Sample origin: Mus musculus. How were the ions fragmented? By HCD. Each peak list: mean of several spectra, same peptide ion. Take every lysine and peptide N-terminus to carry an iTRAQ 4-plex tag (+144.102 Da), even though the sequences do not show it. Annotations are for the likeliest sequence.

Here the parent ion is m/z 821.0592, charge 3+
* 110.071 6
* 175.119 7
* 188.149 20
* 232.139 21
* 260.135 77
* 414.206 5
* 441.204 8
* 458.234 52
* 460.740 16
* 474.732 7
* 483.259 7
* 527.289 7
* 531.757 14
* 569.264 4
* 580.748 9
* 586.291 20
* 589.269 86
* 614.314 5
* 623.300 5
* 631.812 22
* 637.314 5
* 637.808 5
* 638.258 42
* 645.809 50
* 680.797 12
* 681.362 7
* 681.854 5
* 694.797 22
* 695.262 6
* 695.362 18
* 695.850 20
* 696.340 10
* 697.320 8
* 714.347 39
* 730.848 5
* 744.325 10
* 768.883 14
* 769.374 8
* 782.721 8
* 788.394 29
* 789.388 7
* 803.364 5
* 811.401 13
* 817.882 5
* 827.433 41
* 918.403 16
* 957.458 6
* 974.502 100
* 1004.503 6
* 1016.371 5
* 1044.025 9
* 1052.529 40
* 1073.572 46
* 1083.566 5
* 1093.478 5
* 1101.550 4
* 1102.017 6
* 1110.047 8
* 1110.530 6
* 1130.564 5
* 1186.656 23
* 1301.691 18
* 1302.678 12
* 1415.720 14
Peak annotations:
* 110.07 = immonium H
* 175.12 = y1+
* 232.14 = y2+
* 260.14 = b1+
* 414.21 = b3+
* 441.20 = y4-NH3+
* 458.23 = y4+
* 474.73 = b8-H3PO4++
* 483.26 = int(PGLSQ)
* 527.29 = b4+
* 531.76 = b9-H3PO4++
* 569.26 = y5-NH3+
* 580.75 = b9++
* 586.29 = y5+
* 589.27 = b10-H3PO4++
* 614.31 = b5+
* 638.26 = b10++
* 645.81 = b11-H3PO4++
* 694.80 = b11++
* 696.34 = y6-H2O+
* 697.32 = y6-NH3+
* 714.35 = y6+
* 744.33 = b12++
* 768.88 = b13-H3PO4++
* 769.37 = b13-H3PO4++ isotope
* 788.39 = prec-H3PO4+++
* 811.40 = b7-H3PO4+
* 827.43 = y7+
* 974.50 = y8+
* 1052.53 = y19-H3PO4++
* 1073.57 = y9+
* 1186.66 = y10+
* 1301.69 = y11+
* 1302.68 = y11+ isotope
* 1415.72 = y12+
Peptide call: DPGLSQS(ph)HNDLVFLQQPEGR
Probability: 0.60
Could also be: DPGLS(ph)QSHNDLVFLQQPEGR, 0.40
The peaks do not settle the modification site.
Protein: C2 domain-containing protein 2 (C2cd2, E9Q3C1) | Organism: Mus musculus